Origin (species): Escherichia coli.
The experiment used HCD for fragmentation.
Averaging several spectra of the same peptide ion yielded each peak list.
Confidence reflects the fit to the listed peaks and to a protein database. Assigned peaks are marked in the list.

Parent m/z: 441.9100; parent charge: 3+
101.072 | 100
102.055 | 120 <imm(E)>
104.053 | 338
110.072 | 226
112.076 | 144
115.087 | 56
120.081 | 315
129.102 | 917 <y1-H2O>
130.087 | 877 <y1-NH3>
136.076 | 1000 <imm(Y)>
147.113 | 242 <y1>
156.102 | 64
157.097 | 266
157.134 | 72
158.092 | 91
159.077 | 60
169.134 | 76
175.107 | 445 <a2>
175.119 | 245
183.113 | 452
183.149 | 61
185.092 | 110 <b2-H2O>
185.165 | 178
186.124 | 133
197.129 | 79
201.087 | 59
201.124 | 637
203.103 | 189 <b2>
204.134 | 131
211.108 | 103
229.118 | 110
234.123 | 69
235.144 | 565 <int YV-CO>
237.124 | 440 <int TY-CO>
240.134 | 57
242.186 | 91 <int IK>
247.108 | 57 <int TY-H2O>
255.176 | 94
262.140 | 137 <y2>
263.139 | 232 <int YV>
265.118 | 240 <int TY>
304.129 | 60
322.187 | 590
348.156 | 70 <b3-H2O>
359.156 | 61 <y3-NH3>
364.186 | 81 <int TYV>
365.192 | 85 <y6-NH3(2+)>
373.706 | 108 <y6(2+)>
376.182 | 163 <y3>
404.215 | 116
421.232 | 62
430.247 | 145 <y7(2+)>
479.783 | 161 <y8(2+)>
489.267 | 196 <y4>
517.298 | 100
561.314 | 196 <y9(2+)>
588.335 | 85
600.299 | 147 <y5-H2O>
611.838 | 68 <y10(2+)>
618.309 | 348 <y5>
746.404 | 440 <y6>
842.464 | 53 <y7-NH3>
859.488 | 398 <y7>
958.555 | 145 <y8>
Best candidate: TTYVIKELNDK (high)
Chemical formula: C59H98N14O20
Monoisotopic mass: 1322.7082 Da
Bonds covered: 10 of 10
From protein: D-galactose/methyl-galactoside binding periplasmic protein MglB (mglB, P0AEE5)
Species: Escherichia coli
Order not fixed by the main ion series: none